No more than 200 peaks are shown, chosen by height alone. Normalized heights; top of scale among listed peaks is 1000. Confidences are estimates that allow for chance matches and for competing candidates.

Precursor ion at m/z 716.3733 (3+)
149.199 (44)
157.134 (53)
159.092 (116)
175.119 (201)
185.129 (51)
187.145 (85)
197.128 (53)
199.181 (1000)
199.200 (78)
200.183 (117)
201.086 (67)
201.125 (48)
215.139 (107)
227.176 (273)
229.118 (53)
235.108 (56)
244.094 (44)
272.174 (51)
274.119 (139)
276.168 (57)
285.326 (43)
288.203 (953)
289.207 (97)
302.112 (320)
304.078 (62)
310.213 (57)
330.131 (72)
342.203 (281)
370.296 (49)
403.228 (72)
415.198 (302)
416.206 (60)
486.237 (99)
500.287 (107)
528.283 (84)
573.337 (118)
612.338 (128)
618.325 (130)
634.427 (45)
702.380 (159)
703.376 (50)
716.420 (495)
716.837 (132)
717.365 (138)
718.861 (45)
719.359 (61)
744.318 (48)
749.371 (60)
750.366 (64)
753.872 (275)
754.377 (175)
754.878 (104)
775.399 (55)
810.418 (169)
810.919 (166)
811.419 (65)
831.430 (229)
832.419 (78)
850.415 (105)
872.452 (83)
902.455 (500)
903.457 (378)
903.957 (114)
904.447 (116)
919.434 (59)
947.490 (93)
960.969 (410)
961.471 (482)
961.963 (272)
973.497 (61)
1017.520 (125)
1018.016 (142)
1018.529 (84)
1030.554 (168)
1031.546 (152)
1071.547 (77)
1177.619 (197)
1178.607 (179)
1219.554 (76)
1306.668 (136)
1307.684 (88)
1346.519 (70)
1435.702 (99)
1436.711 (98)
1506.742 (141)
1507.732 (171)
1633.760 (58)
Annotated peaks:
175.119: y_1 +R
288.203: y_2 +L
403.228: y_3 +D
573.337: y_5 +GL
702.380: y_6 +E
831.430: y_7 +E
902.455: y_8 +A
1030.554: y_9 +K
1177.619: y_10 +F
1306.668: y_11 +E
1435.702: y_12 +E
1506.742: y_13 +A
753.872: y_13 2+
810.418: y_14 2+ +L
960.969: y_16 2+ +DW
1017.520: y_17 2+ +I
227.176: b_2 +II
342.203: b_3 +D
528.283: b_4 +W
199.181: a_2
500.287: a_4
157.134: LA-CO internal
185.129: LA internal
201.086: AE internal
201.125: ID-CO internal
229.118: ID internal
274.119: DW-CO internal
276.168: FK internal
302.112: DW internal
330.131: AEE internal
415.198: IDW internal
486.237: DWLA internal
159.092: Imm-W
200.183: a_2 isotope
289.207: y_2 isotope
754.377: y_13 2+ isotope
754.878: y_13 2+ 2nd isotope
810.919: y_14 2+ isotope
811.419: y_14 2+ 2nd isotope
903.457: y_8 isotope
961.471: y_16 2+ isotope
1018.016: y_17 2+ isotope
1436.711: y_12 isotope
Candidate peptides:
- IIDWLAEEFKAEEGLDLR [0.99]
PTMs: none
Error: +1.6 ppm
Share of listed intensity explained: 68%
Cleavages seen: 16 of 17
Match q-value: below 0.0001
Observed mass: 2146.098 Da
Residues the ladder does not order: G14-L15

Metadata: The sample under study is from Maribacter sp. MAR_2009_72. Experimental condition: strain: MAR_2009_72 (DSM 29384); material: cells; medium: HaHa_100V with 0.3 g/L casamino acids; treatment: galactose; dose: 2 g/L; time: harvest at OD600 0.25. Protein digestion was performed with trypsin. Fragmentation was carried out by HCD, with Q Exactive HF as the instrument.